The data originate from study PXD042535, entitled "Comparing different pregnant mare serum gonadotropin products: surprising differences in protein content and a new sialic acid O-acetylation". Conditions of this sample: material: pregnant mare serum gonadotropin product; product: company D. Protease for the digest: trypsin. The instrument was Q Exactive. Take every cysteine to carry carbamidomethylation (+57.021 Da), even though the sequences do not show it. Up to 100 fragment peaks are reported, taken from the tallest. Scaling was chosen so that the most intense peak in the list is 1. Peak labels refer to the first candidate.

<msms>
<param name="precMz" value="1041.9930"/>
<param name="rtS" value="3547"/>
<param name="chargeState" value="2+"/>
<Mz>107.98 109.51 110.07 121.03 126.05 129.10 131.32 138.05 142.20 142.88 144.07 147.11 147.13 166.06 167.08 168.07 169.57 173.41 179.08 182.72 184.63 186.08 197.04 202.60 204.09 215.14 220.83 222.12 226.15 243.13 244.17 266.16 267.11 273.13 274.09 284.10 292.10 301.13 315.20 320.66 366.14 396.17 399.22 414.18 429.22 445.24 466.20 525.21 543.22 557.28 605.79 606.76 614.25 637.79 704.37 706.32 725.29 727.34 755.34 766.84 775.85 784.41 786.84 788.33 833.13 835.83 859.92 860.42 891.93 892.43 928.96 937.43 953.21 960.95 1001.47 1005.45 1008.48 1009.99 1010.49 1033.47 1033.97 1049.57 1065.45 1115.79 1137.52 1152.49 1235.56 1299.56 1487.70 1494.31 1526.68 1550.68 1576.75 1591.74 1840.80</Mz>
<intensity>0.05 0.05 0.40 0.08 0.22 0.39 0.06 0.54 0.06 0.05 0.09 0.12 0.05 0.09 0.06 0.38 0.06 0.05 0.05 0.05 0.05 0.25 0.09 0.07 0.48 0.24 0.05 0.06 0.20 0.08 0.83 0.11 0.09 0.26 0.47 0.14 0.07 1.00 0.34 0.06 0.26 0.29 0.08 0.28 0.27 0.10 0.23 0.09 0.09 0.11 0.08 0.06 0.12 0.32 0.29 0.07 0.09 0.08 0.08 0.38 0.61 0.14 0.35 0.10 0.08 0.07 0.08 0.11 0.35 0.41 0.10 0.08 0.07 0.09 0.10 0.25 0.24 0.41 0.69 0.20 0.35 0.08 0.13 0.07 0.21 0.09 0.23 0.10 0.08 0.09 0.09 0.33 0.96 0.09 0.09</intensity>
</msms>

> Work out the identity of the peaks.
147.11 is y1; 244.17 is y2; 315.20 is y3; 704.37 is y6; 1005.45 is y9; 1152.49 is y10; 1299.56 is y11; 1526.68 is y13; 891.93 is y15++; 301.13 is b2; 429.22 is b3; 557.28 is b4; 784.41 is b6; 129.10 is y1-H2O; 226.15 is y2-H2O; 1235.56 is y11-CH4SO; 755.34 is y13-NH3++; 273.13 is a2; 1009.99 is precursor-CH4SO++; 1033.47 is precursor-NH3++; 110.07 is imm. H; 892.43 is y15++ isotope; 1010.49 is precursor-CH4SO++ isotope; 1033.97 is precursor-NH3++ isotope

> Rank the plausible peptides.
1) YHKQNLFM(ox)GEDQFNAPK (99%)

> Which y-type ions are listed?
y1, y2, y3, y6, y9, y10, y11, y13 and y15.

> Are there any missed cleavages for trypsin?
Cleavage was missed after K3, for a total of 1.

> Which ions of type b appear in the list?
b2, b3, b4 and b6.

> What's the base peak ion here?
The ion at m/z 301.13 is b2, corresponding to the first 2 residues (YH), charge 1+.